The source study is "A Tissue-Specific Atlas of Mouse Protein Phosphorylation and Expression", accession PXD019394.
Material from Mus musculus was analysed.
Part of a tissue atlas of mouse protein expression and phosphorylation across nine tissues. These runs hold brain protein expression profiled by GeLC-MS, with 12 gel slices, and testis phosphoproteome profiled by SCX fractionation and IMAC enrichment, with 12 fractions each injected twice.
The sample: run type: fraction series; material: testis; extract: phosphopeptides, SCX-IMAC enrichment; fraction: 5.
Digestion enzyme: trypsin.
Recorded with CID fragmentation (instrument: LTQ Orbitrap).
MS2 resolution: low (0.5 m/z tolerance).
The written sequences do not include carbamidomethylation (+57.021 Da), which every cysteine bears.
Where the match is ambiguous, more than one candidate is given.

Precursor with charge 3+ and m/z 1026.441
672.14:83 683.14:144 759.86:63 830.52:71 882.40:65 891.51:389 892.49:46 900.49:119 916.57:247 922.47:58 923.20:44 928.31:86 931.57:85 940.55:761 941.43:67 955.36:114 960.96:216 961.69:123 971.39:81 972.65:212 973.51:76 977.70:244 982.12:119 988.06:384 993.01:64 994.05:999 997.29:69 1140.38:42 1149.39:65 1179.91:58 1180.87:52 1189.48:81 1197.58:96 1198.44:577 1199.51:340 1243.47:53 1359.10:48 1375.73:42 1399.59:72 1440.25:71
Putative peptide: VVGGRENGSDNLPPS(+79.97)PGS(+79.97)GDQTLPDHAPF
Probability: 0.65
Other candidates: VVGGRENGSDNLPPS(+79.97)PGSGDQT(+79.97)LPDHAPF (confidence 0.20); anything else (confidence 0.15)
Source protein: Tumor protein D54 (Tpd52l2, Q9CYZ2)
Location: 192-220
Observed mass: 3076.301 Da
Peak assignments (best match):
- 994.05: precursor-H3PO4³⁺
- 940.55: y17²⁺
- 1198.44: b12 or b23²⁺
- 891.51: y17-H3PO4²⁺ or y16²⁺
- 977.70: b20-H3PO4²⁺
- 683.14: y6
- 1197.58: y11 or b24-H3PO4²⁺
- 971.39: b10
- 1189.48: b23-NH3²⁺ or b23-H2O²⁺
- 1440.25: y27²⁺
- 1149.39: b23-H3PO4²⁺
- 759.86: y14²⁺
- 922.47: y25³⁺
- 1359.10: b27-H3PO4²⁺
- 1140.38: y10